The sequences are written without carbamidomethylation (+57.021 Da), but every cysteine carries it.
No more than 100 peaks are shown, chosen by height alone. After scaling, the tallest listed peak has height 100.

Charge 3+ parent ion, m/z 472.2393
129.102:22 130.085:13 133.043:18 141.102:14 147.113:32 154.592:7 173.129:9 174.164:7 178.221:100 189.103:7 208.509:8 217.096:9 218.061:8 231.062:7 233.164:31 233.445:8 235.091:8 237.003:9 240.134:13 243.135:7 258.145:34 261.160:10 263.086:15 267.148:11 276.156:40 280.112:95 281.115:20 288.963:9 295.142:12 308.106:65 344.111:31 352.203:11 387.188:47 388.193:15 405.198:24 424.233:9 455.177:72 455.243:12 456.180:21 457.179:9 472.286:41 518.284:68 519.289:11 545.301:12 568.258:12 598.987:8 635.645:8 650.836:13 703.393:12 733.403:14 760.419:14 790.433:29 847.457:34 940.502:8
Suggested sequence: CFFLSK(+114.04)IEEK, 0.99
Modifications: a diglycine remnant of ubiquitin on K6
Elemental formula: C64H99N15O19S
Calculated monoisotopic mass: 1413.6962 Da
Intensity explained: 63%
Backbone bonds with an ion: 8 of 9
Protein match: DNA-dependent protein kinase catalytic subunit (PRKDC, P78527)
Measured neutral mass: 1413.696 Da
What each peak is: 129.10 is y1-H2O; 130.09 is y1-NH3; 133.04 is a1; 147.11 is y1; 233.16 is int FL-CO; 243.14 is int IE; 258.15 is y2-H2O; 261.16 is int FL; 267.15 is int FF-CO; 276.16 is y2; 280.11 is a2; 281.12 is a2 M+1; 295.14 is int FF; 308.11 is b2; 387.19 is y3-H2O; 388.19 is y3-H2O M+1; 405.20 is y3; 424.23 is y6(2+); 455.18 is b3; 456.18 is b3 M+1; 518.28 is y4; 519.29 is y4 M+1; 545.30 is y8-H2O(2+); 568.26 is b4; 760.42 is y5; 847.46 is y6

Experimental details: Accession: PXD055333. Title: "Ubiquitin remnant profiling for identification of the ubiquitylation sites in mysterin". In terms of species, the sample is from Homo sapiens. Sample details: strain: HEK293T; material: cells; genotype: mysterin RING finger and RZ finger mutant (H4014N/H4509A) overexpression; extract: K-ε-GG ubiquitin remnant peptide enrichment. Protein cleavage by trypsin. Note that the data were acquired on Orbitrap Fusion Lumos with HCD fragmentation.